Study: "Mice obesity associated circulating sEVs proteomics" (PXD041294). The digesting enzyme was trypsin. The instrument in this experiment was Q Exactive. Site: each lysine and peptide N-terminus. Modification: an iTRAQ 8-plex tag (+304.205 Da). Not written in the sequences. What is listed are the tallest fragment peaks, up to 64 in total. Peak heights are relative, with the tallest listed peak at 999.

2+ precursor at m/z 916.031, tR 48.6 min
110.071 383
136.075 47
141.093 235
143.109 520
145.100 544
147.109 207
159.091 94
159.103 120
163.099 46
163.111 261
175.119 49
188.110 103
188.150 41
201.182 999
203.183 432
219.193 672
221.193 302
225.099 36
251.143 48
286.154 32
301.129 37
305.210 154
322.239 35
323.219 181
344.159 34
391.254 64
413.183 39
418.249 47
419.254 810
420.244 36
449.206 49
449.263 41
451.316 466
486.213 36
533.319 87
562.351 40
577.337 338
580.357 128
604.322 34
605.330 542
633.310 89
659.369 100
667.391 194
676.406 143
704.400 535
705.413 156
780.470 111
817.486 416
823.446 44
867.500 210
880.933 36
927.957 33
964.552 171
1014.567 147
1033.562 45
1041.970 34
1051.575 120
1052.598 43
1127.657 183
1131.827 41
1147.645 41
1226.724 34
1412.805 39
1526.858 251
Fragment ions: y(1) at 451.316, y(2) at 580.357, y(3) at 667.391, y(4) at 780.470, y(5) at 867.500, y(6) at 1014.567, y(7) at 1127.657, y(8) at 1226.724, y(9) at 1412.805, b(1) at 419.254, b(2) at 605.330, b(3) at 704.400, b(4) at 817.486, b(5) at 964.552, b(6) at 1051.575, y(2)-H2O at 562.351, b(6)-H2O at 1033.562, b(7)-NH3 at 1147.645, a(1) at 391.254, a(2) at 577.337, a(3) at 676.406, WV internal at 286.154, immonium W at 159.091, cleaved tag at 305.210
What it could be:
1. NWVLFSLSEK (0.99)
PTMs: only the fixed ones
Formula: C72[13C]14H135N19[15N]2O22
Matched intensity: 44%
Backbone bonds with an ion: 9 of 9
Observed mass: 1830.047 Da